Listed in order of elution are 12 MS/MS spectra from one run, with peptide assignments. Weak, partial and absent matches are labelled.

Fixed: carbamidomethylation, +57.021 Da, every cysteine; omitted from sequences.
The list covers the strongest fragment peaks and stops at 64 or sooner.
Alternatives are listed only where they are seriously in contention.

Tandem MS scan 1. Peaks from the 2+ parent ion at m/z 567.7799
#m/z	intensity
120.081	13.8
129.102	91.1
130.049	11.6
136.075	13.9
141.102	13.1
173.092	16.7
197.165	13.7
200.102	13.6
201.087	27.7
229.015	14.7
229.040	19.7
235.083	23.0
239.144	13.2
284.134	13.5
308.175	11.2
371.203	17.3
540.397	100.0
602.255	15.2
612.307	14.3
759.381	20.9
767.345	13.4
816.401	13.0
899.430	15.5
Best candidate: KQNPSGFGTQA
Chance of being right: 0.90
Next best: none
Protein match: UDP-glucose 4-epimerase (GALE, Q14376); Location: 338-348
Peak assignments: y2-NH3 = 201.087; b7 = 759.381; b3 = 371.203; b9-H2O = 899.430; b6 = 612.307; Imm-F = 120.081; y2-H2O = 200.102; b8 = 816.401

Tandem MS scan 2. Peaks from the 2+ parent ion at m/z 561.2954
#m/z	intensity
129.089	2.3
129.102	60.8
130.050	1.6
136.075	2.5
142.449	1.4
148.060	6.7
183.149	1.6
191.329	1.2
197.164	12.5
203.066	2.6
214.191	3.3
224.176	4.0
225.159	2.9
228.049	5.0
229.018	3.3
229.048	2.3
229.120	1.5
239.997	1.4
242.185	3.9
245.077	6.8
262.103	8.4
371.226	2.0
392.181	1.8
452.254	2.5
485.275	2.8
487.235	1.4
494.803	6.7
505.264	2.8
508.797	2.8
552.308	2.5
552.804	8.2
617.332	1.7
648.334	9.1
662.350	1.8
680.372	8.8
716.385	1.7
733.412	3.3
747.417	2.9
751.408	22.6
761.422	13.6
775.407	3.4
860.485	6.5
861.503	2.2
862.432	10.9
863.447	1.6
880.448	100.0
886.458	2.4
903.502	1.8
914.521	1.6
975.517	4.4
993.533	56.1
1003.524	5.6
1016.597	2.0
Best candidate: KQVEYLVNE
Chance of being right: 0.60
Next best: KLENYIVEN (prob. 0.30)
Peak assignments, assuming the first: b6 = 761.422; b5 = 648.334; y2 = 262.103; y2-NH3 = 245.077; y1 = 148.060; b7 = 860.485; b4 = 485.275; Imm-Y = 136.075; y1-H2O = 130.050
Probable second peptide in the scan: KIEAFRASLS, 2+, precursor 561.32. Ions: b2 = 242.185; b3 = 371.226; y6 = 680.372; y7 = 751.408; y8 = 880.448; b8 = 903.502; y9 = 993.533

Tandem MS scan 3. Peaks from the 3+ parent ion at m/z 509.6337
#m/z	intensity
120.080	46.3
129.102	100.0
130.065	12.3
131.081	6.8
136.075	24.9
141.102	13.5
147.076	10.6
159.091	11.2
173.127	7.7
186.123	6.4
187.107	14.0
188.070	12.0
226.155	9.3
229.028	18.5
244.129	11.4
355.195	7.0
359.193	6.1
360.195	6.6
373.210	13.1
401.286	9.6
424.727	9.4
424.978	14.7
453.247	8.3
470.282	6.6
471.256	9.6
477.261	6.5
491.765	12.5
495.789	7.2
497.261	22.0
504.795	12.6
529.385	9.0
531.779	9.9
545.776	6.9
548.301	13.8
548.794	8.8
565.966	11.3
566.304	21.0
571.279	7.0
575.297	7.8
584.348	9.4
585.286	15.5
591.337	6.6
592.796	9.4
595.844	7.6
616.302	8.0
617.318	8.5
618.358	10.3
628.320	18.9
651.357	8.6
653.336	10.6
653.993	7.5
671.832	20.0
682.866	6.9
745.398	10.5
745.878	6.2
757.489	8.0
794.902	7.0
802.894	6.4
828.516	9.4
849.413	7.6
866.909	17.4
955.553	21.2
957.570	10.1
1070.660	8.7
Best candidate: KEAQLEAEVKLLR
Chance of being right: 0.90
Next best: none
Protein match: Golgi-associated PDZ and coiled-coil motif-containing protein (GOPC, Q9HD26); Location: 171-183
Peak assignments: y8 = 957.570; y3 = 401.286; y7 = 828.516; y4 = 529.385; y9 = 1070.660; y6 = 757.489; y8-H2O++ = 470.282; y10-NH3++ = 591.337

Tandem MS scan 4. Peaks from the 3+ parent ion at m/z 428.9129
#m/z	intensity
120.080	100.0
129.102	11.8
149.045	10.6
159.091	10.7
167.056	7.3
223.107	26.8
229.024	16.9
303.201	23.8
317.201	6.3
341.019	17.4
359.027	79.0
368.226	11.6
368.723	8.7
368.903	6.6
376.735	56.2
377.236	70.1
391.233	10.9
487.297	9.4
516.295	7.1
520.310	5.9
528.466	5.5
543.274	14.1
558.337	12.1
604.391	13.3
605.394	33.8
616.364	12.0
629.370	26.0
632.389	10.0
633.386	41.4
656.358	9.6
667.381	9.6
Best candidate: KEGDLIAAQARL
Chance of being right: 0.90
Next best: none
Protein match: Prelamin-A/C (LMNA, P02545); Location: 123-134
Peak assignments: y6 = 629.370; b5 = 543.274; y5 = 558.337; b6 = 656.358; y4 = 487.297

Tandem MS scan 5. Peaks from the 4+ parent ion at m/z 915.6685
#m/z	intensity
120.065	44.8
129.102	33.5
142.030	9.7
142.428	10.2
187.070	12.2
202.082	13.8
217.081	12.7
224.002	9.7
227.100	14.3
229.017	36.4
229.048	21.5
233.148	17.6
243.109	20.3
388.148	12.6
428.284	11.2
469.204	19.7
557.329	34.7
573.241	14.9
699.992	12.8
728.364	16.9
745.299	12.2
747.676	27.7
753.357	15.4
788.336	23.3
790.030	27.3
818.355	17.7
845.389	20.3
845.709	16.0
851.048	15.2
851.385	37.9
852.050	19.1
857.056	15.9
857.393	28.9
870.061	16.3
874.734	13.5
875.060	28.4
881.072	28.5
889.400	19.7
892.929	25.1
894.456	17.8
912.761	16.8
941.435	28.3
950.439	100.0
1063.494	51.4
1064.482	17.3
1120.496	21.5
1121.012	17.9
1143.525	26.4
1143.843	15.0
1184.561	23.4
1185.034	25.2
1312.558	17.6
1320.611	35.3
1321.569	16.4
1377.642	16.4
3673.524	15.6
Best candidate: KSLVEPKEDEKGDDVDDPENQNSALADTDASGGLT
Chance of being right: 0.90
Next best: none
Protein match: A-kinase anchor protein 12 (AKAP12, Q02952); Location: 1690-1724
Peak assignments: b17++ = 950.439; b19++ = 1063.494; y1 = 120.065; b24++ = 1320.611; b5 = 557.329; b23+++ isotope = 857.393; b17-H2O++ = 941.435; b21+++ = 790.030; b16++ = 892.929; b21++ = 1184.561; b20++ = 1120.496; int PENQ = 469.204; y10-H2O = 889.400; y9-H2O = 818.355; y2 = 233.148; b13++ = 728.364; b23+++ = 857.056; int SGG = 202.082; b4 = 428.284

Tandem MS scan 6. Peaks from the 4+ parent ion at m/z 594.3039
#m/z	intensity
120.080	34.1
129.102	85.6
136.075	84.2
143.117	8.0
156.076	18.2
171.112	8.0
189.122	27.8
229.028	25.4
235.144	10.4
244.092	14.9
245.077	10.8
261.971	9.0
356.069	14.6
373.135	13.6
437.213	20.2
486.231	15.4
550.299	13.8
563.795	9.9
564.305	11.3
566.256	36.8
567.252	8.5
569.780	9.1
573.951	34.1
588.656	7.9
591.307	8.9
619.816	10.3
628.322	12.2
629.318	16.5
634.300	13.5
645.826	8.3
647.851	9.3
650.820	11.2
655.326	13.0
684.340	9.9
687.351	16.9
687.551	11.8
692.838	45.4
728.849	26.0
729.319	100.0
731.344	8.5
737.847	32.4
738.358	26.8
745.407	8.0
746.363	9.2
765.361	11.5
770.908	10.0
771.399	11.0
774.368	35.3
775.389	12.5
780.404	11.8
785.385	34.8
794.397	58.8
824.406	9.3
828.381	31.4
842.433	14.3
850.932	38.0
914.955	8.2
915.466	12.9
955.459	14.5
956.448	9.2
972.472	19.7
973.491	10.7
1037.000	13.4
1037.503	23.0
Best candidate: KADEGKKETSPESSLIQDEIAV
Chance of being right: 0.90
Next best: none
Protein match: Microtubule-associated protein 2 (MAP2, P11137); Location: 1146-1167
Peak assignments: b15++ = 794.397; b16++ = 850.932; b15-H2O++ = 785.385; b14++ = 737.847; y2 = 189.122; b14-H2O++ = 728.849; b19++ isotope = 1037.503; b18++ = 972.472; y19+++ = 687.351; b6 = 629.318; b16-NH3++ = 842.433; int QDE = 373.135; b19++ = 1037.000; b12++ = 650.820; b17++ = 914.955; y2-H2O = 171.112
Probable second peptide in the scan: KERNDAKNAVEEYVYEFRD, 4+, precursor 594.54. Ions: y3 = 437.213; y4 = 566.256; y5 = 729.319; y6 = 828.381

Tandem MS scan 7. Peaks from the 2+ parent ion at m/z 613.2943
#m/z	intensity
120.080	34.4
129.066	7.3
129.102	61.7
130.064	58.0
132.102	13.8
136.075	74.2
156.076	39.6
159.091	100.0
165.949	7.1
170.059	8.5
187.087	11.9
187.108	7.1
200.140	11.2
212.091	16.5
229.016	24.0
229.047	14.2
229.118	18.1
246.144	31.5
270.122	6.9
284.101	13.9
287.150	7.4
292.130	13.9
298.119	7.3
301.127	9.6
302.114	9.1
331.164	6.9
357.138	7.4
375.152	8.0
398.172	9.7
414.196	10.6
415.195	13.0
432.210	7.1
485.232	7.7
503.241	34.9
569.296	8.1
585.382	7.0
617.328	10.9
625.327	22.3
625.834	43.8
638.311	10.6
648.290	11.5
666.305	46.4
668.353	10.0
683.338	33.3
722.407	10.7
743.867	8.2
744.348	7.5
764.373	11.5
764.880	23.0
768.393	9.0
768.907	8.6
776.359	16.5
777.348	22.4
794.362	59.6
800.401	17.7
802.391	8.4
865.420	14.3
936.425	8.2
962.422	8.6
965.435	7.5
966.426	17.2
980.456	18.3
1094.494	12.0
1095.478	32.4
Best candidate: KSDTAYQWNL
Chance of being right: 0.99
Next best: none
Protein match: Oligodendrocyte-myelin glycoprotein (OMG, P23515); Location: 116-125
Peak assignments: Imm-W = 159.091; Imm-Y = 136.075; b7 = 794.362; b6 = 666.305; b5 = 503.241; y2 = 246.144; b7-NH3 = 777.348; b8 = 980.456; y2-NH3 = 229.118; b7-H2O = 776.359; int YQ = 292.130; y1 = 132.102; y3-NH3 = 415.195; b9 = 1094.494; b6-H2O = 648.290; a6 = 638.311; b4-H2O = 414.196; int WN = 301.127; b8-H2O = 962.422; int SDTA = 375.152; b5-H2O = 485.232; b4 = 432.210; b3 = 331.164

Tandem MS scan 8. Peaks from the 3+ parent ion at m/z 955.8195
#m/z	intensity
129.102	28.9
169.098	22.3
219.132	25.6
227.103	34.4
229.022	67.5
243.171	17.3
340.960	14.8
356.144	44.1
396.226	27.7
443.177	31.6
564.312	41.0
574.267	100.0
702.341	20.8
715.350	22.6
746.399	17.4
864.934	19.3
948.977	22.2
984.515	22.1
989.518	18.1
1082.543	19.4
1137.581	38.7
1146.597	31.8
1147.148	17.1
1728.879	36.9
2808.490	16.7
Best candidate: KQKGDTPASATAGDTLSVPAPAVQPEESL
Chance of being right: 0.90
Next best: none
Protein match: Isoform 2 of MICOS complex subunit MIC60 (IMMT, Q16891-2); Location: 130-158
Peak assignments: y5 = 574.267; int PEE = 356.144; int PAPAVQ = 564.312; y11 = 1137.581; b18 = 1728.879; int PE = 227.103; b24++ = 1146.597; int PEES = 443.177; int PAVQ = 396.226; y2 = 219.132; b15++ = 715.350; int PA = 169.098; b20++ = 948.977; b10 = 984.515; y6 = 702.341; b18++ = 864.934

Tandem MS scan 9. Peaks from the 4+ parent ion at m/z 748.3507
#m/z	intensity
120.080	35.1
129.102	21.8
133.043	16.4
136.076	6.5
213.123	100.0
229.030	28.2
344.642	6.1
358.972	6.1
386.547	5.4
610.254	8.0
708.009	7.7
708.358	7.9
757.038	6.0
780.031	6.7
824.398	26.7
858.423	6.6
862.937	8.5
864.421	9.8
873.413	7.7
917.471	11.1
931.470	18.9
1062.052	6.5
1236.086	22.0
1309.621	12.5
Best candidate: KCNPVQRISAEEALQHPYFSDFCPP
Chance of being right: 0.90
Next best: none
Protein match: Cyclin-dependent kinase 5 (CDK5, Q00535); Location: 268-292
Peak assignments: y2 = 213.123; Imm-F = 120.080; b21+++ = 824.398; b21++ = 1236.086; b16++ = 931.470; Imm-C(cam) = 133.043; b22++ = 1309.621; b15++ = 862.937; b22+++ = 873.413; b18+++ = 708.009; Imm-Y = 136.076; b19+++ = 757.038

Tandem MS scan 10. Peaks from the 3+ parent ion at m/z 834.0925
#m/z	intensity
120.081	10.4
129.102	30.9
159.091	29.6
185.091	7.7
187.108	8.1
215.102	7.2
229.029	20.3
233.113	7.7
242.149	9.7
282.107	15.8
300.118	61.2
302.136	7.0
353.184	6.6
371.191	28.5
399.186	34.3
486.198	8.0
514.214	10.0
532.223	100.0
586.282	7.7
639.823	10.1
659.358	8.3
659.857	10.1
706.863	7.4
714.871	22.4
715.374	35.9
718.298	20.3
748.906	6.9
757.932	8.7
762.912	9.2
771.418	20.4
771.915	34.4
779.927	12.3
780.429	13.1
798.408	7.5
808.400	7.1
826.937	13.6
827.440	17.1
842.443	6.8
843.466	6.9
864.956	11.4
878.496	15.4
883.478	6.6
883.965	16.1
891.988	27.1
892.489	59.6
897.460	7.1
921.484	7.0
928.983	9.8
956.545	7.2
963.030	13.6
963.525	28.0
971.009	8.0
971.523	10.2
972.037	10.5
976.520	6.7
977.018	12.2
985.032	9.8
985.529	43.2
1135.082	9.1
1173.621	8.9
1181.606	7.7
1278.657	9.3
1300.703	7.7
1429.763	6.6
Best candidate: KTTGARVELSEQQLQLWPSDVD
Chance of being right: 0.90
Next best: none
Protein match: 2',3'-cyclic-nucleotide 3'-phosphodiesterase (CNP, P09543); Location: 294-315
Peak assignments: y5 = 532.223; int PSD = 300.118; b13++ isotope = 715.374; b14++ isotope = 771.915; int PSDV = 399.186; Imm-W = 159.091; b4-NH3 = 371.191; b16++ = 891.988; b13++ = 714.871; b14++ = 771.418; y6 = 718.298; b15-NH3++ isotope = 827.440; int PSD-H2O = 282.107; b15-NH3++ = 826.937; b17-NH3++ isotope = 977.018; y5-H2O = 514.214; b17++ = 985.032; b14-NH3++ = 762.912; int WPSD = 486.198; y2 = 233.113; b12 = 1300.703; y2-H2O = 215.102; b9 = 956.545; int SDV = 302.136; b8 = 843.466; b17-NH3++ = 976.520; b16-NH3++ = 883.478

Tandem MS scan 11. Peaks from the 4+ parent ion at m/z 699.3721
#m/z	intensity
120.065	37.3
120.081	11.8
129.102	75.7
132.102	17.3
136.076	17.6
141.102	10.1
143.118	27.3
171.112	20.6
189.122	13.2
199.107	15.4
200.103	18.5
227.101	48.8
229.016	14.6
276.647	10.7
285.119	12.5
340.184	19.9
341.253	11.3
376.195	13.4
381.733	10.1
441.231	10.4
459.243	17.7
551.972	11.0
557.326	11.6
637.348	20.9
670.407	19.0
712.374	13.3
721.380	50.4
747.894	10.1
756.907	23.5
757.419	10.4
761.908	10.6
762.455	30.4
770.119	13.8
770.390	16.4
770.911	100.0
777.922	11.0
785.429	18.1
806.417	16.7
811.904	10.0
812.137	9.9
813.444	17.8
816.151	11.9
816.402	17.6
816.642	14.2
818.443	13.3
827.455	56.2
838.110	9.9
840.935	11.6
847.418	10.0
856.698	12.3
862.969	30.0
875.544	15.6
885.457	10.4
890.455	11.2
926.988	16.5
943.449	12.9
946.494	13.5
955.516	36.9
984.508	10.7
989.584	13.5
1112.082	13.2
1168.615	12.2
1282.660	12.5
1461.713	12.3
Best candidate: KHAVVNLINYQDDAELATRAIPELT
Chance of being right: 0.90
Next best: none
Protein match: Catenin beta-1 (CTNNB1, P35222); Location: 133-157
Peak assignments: y1 = 120.065; b7 = 762.455; y4 = 459.243; Imm-Y = 136.076; b8 = 875.544; b9 = 989.584; b20++ = 1112.082; b21++ = 1168.615; y4-H2O = 441.231; b7++ = 381.733

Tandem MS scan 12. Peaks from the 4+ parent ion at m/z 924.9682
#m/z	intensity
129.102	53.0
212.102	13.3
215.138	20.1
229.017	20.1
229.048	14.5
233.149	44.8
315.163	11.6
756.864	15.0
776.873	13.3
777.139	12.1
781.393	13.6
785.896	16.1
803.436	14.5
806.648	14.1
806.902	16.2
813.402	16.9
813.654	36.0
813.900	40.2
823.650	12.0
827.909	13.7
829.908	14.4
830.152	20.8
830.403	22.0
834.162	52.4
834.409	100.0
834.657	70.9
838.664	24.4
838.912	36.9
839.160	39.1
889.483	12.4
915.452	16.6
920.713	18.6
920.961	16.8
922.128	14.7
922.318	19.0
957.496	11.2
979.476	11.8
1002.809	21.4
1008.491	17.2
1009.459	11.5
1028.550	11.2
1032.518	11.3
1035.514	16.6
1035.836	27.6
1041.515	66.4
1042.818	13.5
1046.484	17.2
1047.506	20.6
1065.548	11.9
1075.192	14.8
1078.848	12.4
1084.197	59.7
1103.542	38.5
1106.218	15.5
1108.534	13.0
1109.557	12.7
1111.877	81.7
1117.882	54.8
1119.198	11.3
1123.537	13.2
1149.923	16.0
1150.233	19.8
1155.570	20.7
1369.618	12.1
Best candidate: KADVVESWIGEKENSLKTDDYGRDLSSVQTLLT
Chance of being right: 0.90
Next best: none
Protein match: Spectrin alpha chain, non-erythrocytic 1 (SPTAN1, Q13813); Location: 1984-2016
Peak assignments: b28+++ = 1041.515; b29+++ = 1084.197; b30+++ = 1117.882; y2 = 233.149; b31+++ = 1155.570; y2-H2O = 215.138; prec-NH3++++ = 920.713; b27+++ = 1008.491; prec-NH3++++ isotope = 920.961; b8 = 915.452; b15-H2O++ = 827.909; b19++ = 1065.548; b26+++ = 979.476; b3 = 315.163; b17++ = 957.496; b9 = 1028.550

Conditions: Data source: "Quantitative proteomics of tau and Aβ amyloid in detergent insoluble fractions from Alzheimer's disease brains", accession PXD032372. Biological source: Homo sapiens. Conditions of this sample: material: frontal cortex; clinical group: Alzheimer's disease. Peptides were produced with Lys-N as the protease. Peptides were fragmented with HCD and the spectra were recorded on Orbitrap Eclipse.